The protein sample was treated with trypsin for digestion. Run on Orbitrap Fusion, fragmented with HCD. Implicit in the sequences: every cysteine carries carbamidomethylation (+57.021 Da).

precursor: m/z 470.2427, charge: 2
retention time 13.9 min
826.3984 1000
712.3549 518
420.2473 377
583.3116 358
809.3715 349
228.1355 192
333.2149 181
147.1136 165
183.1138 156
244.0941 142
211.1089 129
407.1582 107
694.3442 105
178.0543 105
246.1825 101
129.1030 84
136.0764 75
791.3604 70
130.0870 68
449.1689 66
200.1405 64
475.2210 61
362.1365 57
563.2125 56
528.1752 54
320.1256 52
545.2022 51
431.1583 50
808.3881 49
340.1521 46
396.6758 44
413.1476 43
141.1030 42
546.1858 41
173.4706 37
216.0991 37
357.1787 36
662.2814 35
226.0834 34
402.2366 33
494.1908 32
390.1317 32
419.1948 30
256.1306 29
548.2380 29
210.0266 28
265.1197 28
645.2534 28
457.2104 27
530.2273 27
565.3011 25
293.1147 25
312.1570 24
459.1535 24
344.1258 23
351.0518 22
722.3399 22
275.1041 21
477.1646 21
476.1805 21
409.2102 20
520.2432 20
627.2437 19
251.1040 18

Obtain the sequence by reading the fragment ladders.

The precursor sits at m/z 470.2427 with charge 2+, so the neutral mass is 938.471 Da.

The y series goes from the C-terminus, and its starting value is water plus a proton (19.018):
y1 147.1136: +128.0958 = K
y2 246.1825: +99.0689 = V
y3 333.2149: +87.0324 = S
y4 420.2473: +87.0324 = S
y5 583.3116: +163.0643 = Y
y6 712.3549: +129.0433 = E
y7 826.3984: +114.0435 = N
Gap from the last y ion to MH+: 113.08 = L/I

b ions in order from the N-terminus, measured from a proton (1.007):
b2 228.1355: +227.1282 = a mass that would fit A + R, or L/I + N, or Q + V
b3 357.1787: +129.0432 = E
b4 520.2432: +163.0645 = Y

Peptide match INEYSSVK; calc. mass 938.471 Da. The mass differences alone cannot distinguish L from I.

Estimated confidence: confident, 99%
Assignments: y1 +K (147.1136), y2 +V (246.1825), y3 +S (333.2149), y4 +S (420.2473), y5 +Y (583.3116), y6 +E (712.3549), y7 +N (826.3984), b2 +IN (228.1355), b3 +E (357.1787), b4 +Y (520.2432), y1-18 (129.1030), y1-17 (130.0870), y4-18 (402.2366), y5-18 (565.3011), y6-18 (694.3442), y7-18 (808.3881), y7-17 (809.3715), b2-17 (211.1089), b3-17 (340.1521), a2 (200.1405), int. NE-28 (216.0991), int. NE-18 (226.0834), int. NE (244.0941), int. YS (251.1040), int. EY-28 (265.1197), int. EY-18 (275.1041), int. EY (293.1147), int. NEY (407.1582), int. NEYS (494.1908), imm(Y) (136.0764)